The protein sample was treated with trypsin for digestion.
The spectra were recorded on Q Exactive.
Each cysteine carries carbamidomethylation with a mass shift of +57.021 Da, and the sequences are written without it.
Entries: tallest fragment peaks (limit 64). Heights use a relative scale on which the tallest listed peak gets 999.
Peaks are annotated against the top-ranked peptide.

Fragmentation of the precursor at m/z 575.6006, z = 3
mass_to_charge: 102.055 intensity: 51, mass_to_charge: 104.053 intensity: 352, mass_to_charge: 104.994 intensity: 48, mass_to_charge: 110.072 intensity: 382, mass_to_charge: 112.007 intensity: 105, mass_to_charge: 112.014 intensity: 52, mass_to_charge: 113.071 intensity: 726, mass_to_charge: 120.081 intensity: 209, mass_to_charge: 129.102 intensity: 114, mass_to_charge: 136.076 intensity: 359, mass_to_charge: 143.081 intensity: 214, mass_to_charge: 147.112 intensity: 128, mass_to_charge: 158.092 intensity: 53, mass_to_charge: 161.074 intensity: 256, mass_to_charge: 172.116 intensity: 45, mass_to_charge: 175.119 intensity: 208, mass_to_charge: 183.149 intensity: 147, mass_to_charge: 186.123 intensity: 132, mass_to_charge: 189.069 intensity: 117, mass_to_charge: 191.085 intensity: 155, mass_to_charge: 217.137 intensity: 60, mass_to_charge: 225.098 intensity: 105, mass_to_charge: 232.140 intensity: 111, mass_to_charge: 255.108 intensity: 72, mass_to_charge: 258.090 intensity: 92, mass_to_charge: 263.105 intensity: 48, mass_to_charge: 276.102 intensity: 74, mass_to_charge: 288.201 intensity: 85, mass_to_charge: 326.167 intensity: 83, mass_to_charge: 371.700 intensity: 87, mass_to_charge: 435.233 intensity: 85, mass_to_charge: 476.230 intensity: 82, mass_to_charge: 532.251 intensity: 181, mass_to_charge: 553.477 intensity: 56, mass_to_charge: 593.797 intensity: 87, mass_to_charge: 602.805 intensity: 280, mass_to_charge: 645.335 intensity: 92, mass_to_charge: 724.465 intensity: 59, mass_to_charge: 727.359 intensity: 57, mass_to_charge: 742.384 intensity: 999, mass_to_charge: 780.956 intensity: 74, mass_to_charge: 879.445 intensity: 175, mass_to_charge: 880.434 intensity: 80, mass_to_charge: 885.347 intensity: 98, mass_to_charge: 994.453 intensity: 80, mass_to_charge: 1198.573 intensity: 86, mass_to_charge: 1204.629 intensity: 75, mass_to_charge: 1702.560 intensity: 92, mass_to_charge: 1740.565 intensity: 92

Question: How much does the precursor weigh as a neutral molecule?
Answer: It comes to 1723.780 Da, via (m/z − 1.00728) × 3.

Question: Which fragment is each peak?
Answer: 742.384 = y8+, 110.072 = imm. H, 104.053 = imm. M, 602.805 = y12++, 161.074 = a2+, 175.119 = y1+, 532.251 = y6+, 879.445 = y9+, 189.069 = b2+, 232.140 = y2+, 258.090 = b3-H2O+, 645.335 = y7+, 371.700 = y8++, 593.797 = y12-H2O++, 994.453 = y10+, 1204.629 = y12+, 276.102 = b3+, 158.092 = y1-NH3+, 102.055 = imm. E

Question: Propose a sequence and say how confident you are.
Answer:
1. GMSMNPIDHPLGGGEGR | confident, 99%

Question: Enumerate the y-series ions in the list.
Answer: y1, y2, y6, y7, y8, y9, y10 and y12.

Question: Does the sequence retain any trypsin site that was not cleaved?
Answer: None present.